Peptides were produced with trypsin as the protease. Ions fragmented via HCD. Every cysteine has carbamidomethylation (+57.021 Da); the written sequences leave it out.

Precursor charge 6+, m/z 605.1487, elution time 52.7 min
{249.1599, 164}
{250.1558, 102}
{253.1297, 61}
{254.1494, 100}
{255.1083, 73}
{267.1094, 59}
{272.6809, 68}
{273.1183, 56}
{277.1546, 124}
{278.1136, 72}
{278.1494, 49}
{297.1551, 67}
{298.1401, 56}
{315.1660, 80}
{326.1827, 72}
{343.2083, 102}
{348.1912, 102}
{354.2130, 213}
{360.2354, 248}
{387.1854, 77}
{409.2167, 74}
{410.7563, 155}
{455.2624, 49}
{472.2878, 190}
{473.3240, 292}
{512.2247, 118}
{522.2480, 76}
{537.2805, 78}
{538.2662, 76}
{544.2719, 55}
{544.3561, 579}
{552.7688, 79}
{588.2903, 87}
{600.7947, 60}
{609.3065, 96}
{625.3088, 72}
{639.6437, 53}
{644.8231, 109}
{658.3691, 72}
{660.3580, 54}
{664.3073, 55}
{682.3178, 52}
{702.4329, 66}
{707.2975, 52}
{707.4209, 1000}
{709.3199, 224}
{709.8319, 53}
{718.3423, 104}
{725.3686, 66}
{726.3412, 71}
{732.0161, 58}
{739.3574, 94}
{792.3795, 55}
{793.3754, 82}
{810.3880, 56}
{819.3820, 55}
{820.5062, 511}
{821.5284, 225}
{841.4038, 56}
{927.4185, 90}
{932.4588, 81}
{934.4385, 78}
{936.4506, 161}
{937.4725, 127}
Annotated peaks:
360.2354,y3 +KGR
473.3240,y4 +L
544.3561,y5 +A
272.6809,y5++
707.4209,y6 +Y
354.2130,y6++
820.5062,y7 +I
410.7563,y7++
538.2662,b5
298.1401,b6++ +G
682.3178,b7 +S
932.4588,b9 +LH
792.3795,b14++
639.6437,b17+++ +VPH
732.0161,b19+++ +YN
343.2083,y3-NH3
254.1494,b3-H2O
664.3073,b7-H2O
709.8319,b13-H2O++
249.1599,internal IY-CO
255.1083,internal ANS-H2O
267.1094,internal EH
273.1183,internal ANS
277.1546,internal IY
278.1136,internal YN
297.1551,internal NSI-H2O
315.1660,internal NSI
348.1912,internal IYA
512.2247,internal PHYN
625.3088,internal PHYNL
739.3574,internal PHYNLN
Putative IDs: {"LSAEHGSLHK[Methyl]NTM[Oxidation]FVPHYNLNANSIIYALKGR": 0.35, "none of these": 0.65}
Measured neutral mass: 3624.849 Da